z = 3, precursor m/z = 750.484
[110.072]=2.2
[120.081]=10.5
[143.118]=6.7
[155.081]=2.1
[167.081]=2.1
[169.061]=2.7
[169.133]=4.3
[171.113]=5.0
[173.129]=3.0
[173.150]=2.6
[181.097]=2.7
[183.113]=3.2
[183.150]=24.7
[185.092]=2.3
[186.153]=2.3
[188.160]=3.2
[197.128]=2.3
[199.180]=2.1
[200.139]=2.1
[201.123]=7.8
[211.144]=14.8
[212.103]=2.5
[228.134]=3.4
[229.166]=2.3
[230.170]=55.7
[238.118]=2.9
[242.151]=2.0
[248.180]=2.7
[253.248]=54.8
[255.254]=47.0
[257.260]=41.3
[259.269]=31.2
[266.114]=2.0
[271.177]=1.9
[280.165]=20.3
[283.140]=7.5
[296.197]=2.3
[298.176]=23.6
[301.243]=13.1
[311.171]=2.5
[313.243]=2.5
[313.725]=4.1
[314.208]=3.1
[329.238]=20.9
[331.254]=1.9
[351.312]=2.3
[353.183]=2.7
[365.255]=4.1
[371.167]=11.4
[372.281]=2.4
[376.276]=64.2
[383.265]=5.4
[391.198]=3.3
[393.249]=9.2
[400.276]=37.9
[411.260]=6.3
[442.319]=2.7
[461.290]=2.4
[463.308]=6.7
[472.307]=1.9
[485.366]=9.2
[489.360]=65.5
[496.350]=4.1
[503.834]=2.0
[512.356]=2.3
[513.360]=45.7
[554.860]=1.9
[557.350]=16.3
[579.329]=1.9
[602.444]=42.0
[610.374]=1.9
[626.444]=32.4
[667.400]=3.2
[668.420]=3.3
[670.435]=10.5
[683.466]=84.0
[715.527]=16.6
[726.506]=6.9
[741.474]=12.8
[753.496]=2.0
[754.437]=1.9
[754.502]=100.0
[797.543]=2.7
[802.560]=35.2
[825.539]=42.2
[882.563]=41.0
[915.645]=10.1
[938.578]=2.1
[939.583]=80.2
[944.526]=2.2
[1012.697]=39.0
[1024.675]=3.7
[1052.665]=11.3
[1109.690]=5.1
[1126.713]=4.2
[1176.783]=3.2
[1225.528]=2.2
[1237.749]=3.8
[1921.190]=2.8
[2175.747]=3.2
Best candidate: (tmt)-VAILGAAGGIGQPLSLLLK(tmt) (0.99)
PTMs: a TMT 6/10/11-plex tag on the N-terminus and a TMT 6/10/11-plex tag on K19
Molecular formula: C99[13C]8H187N23[15N]2O26
Share of listed intensity explained: 73%
Measured neutral mass: 2248.430 Da
Marked peaks: 143.118 is internal LG-CO | 171.113 is internal LG | 173.129 is internal LS-CO | 183.113 is internal LS-H2O | 183.150 is internal PL-CO | 201.123 is internal LS | 211.144 is internal PL | 228.134 is internal GGI | 230.170 is whole tag | 242.151 is internal LGA | 280.165 is internal PLS-H2O | 283.140 is internal GQP | 296.197 is internal LSL-H2O | 298.176 is internal PLS | 301.243 is a1 | 314.208 is internal LSL | 329.238 is b1 | 372.281 is a2 | 376.276 is y1 | 400.276 is b2 | 411.260 is internal PLSL | 485.366 is a3 | 489.360 is y2 | 513.360 is b3 | 602.444 is y3 | 626.444 is b4 | 683.466 is b5 | 715.527 is y4 | 726.506 is a6 | 754.502 is b6 | 797.543 is a7 | 802.560 is y5 | 825.539 is b7 | 882.563 is b8 | 915.645 is y6 | 939.583 is b9 | 1012.697 is y7 | 1024.675 is a10 | 1052.665 is b10 | 1109.690 is b11 | 1237.749 is b12 | 1921.190 is y18

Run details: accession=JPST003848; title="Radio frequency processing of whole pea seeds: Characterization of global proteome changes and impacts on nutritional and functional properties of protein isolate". The sample comes from Lathyrus oleraceus subsp. oleraceus. Conditions of this sample: material: seed protein isolate. Digested with trypsin. Instrument = Q Exactive.